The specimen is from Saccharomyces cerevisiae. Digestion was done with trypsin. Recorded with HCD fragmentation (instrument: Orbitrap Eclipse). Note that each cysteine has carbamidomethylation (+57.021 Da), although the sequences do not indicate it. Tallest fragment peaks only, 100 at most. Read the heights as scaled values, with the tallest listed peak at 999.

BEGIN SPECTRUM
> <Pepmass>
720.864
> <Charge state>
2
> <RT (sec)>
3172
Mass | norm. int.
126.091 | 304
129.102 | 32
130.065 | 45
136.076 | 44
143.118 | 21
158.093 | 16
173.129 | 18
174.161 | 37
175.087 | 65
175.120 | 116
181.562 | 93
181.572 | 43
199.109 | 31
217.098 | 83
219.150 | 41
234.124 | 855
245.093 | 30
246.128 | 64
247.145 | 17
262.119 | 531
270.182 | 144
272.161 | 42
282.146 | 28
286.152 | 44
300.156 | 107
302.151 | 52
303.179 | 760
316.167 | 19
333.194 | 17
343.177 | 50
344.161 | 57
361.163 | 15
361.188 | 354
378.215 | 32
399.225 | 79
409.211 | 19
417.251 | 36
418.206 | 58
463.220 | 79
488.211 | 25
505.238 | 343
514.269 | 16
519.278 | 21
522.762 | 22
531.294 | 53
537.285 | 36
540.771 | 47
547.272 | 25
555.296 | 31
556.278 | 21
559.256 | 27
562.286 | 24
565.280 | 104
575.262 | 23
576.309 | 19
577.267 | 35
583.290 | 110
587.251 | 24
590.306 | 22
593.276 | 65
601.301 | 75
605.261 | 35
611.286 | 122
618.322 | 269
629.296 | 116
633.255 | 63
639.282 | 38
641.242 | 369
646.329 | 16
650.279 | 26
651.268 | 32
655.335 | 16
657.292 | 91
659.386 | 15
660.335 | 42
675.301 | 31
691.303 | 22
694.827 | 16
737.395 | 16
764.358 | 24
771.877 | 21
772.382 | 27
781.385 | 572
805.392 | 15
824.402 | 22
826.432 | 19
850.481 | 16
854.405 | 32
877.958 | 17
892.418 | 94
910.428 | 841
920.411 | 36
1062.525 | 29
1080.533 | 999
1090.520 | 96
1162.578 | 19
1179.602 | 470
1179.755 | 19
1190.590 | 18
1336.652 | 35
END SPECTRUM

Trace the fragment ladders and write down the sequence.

For the precursor at m/z 720.864 in charge state 2+, the neutral mass is 1439.713 Da.

The y ions, taken from the C-terminus, build up from water plus a proton (19.018):
y1 175.120: +156.102 = R
y2 303.179: +128.059 = Q
y3 418.206: +115.027 = D
y4 505.238: +87.032 = S
y5 618.322: +113.084 = L/I
y6 781.385: +163.063 = Y
y7 910.428: +129.043 = E
y(n) 1080.533: +170.105 = a gap consistent with A + V, or G + L/I
y(n) 1179.602: +99.069 = V
Going from the last y ion to the whole peptide (MH+): 261.12 = a gap consistent with F + N

b ladder, starting at 1.007 for a proton, read from the N-terminus:
b2 262.119: +261.112 = a gap consistent with F + N
b3 361.188: +99.069 = V
b(n) 531.294: +170.106 = a gap consistent with A + V, or G + L/I
b(n) 660.335: +129.041 = E

The steps fix [gap 261.112]V[gap 170.106]EYLSDQR, where a mass stands for residues that they leave open. Any L could be I.

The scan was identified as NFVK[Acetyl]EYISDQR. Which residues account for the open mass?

261.112 = NF (calculated 261.111)
170.106 = K[Acetyl] (calculated 170.106)
The whole peptide comes to 1439.704 Da, against 1439.713 measured.

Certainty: near certain, 99%
Marked peaks:
mz,ion
126.091,imm(K(ac)-NH3)
136.076,imm(Y)
143.118,imm(K(ac))
158.093,y1-NH3
175.120,y1
219.150,int. FV-CO
234.124,a2
245.093,b2-NH3
247.145,int. FV
262.119,b2
270.182,int. VK[Acetyl]
272.161,int. K[Acetyl]E-CO
282.146,int. K[Acetyl]E-H2O
286.152,y2-NH3
300.156,int. K[Acetyl]E
303.179,y2
333.194,a3
343.177,b3-H2O
344.161,b3-NH3
361.188,b3
399.225,int. VK[Acetyl]E
417.251,int. FVK[Acetyl]
418.206,y3
463.220,int. K[Acetyl]EY
488.211,y4-NH3
505.238,y4
514.269,b4-NH3
531.294,b4
540.771,y8²⁺
562.286,int. VK[Acetyl]EY
590.306,y9²⁺
601.301,y5-NH3
618.322,y5
660.335,b5
764.358,y6-NH3
781.385,y6
805.392,b6-H2O
892.418,y7-H2O
910.428,y7
1062.525,y8-H2O
1080.533,y8
1162.578,y9-NH3
1179.602,y9